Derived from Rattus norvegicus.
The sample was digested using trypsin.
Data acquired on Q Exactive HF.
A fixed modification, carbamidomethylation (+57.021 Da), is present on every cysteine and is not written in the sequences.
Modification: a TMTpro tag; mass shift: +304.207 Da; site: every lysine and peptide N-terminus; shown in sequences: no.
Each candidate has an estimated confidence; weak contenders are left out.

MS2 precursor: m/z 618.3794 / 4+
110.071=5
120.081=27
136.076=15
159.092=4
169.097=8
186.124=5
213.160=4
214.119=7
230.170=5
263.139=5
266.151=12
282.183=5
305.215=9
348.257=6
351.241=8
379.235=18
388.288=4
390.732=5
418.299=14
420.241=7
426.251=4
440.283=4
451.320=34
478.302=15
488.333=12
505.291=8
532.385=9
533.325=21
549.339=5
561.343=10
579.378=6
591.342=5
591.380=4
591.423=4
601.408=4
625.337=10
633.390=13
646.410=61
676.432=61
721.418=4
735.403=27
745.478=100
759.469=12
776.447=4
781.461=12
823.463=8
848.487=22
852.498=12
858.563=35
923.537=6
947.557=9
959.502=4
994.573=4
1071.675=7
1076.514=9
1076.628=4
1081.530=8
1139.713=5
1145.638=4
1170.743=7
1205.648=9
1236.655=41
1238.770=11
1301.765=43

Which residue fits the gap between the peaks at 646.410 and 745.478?
The peaks are 99.068 apart, matching valine (V) with residue mass 99.068.

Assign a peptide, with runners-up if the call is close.
DIIVIVNVPPAIVM[+15.9949]PQK
Estimated probability: 99%

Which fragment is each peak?
266.151 = int PPA, 282.183 = int PAI, 305.215 = intact tag, 379.235 = int PPAI, 420.241 = b1, 451.320 = y1, 478.302 = int PPAIV, 533.325 = b2, 579.378 = y2, 625.337 = int PPAIVM[+15.9949], 646.410 = b3, 676.432 = y3, 745.478 = b4, 759.469 = y4-CH4SO, 823.463 = y4, 858.563 = b5, 1071.675 = b7, 1139.713 = y8-CH4SO, 1170.743 = b8

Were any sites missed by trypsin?
Missed cleavages: none.

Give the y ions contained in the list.
y1, y2, y3 and y4.

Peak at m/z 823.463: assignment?
m/z 823.463 is y4: the last 4 residues (MPQK), charge 1+.